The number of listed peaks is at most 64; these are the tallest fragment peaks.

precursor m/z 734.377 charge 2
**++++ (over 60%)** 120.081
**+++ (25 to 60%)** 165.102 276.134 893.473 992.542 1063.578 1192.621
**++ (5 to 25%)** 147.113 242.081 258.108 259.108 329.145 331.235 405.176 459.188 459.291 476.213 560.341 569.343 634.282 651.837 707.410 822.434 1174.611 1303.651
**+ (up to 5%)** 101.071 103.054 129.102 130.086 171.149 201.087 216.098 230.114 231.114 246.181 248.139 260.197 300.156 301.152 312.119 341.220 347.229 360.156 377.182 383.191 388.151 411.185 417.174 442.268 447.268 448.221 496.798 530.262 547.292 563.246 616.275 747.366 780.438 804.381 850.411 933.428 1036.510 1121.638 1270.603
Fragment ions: 101.071 (Imm-Q); 120.081 (Imm-F); 129.102 (y1-H2O); 130.086 (y1-NH3); 147.113 (y1); 201.087 (internal EA); 230.114 (internal TQ); 248.139 (a2); 258.108 (internal QE); 259.108 (b2-NH3); 260.197 (y2); 276.134 (b2); 300.156 (internal EAV); 301.152 (internal TQA); 329.145 (internal QEA); 331.235 (y3); 377.182 (a3); 388.151 (b3-NH3); 405.176 (b3); 442.268 (y4-NH3); 448.221 (a4); 459.188 (b4-NH3); 459.291 (y4); 476.213 (b4); 560.341 (y5); 651.837 (y12-H2O^2); 707.410 (y6); 822.434 (y7); 893.473 (y8); 992.542 (y9); 1063.578 (y10); 1174.611 (y11-H2O); 1192.621 (y11)
Best hit: FQEAVADFTQAIK (99%)
Modified residues: none
Elemental formula: C67H102N16O21
Monoisotopic mass: 1466.7405 Da
Share of listed intensity explained: 78%
Bonds covered: 11 of 12
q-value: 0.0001
Source protein: Tetratricopeptide repeat protein (EHO51_05360, A0A3G8M514)
Order taken from the database: F1-Q2
Probable second peptide in the scan: RADLIPNLVETVK/2 at m/z 734.43, with 246.181 (y2); 347.229 (y3); 569.343 (b5); 780.438 (b7); 1121.638 (b10)

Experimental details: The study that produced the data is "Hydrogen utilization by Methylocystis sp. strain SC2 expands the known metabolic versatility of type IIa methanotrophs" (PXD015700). Species: Methylocystis hydrogenophila. Conditions of this sample: strain: SC2; material: cells. The protease here was trypsin. The spectra were recorded on Q Exactive.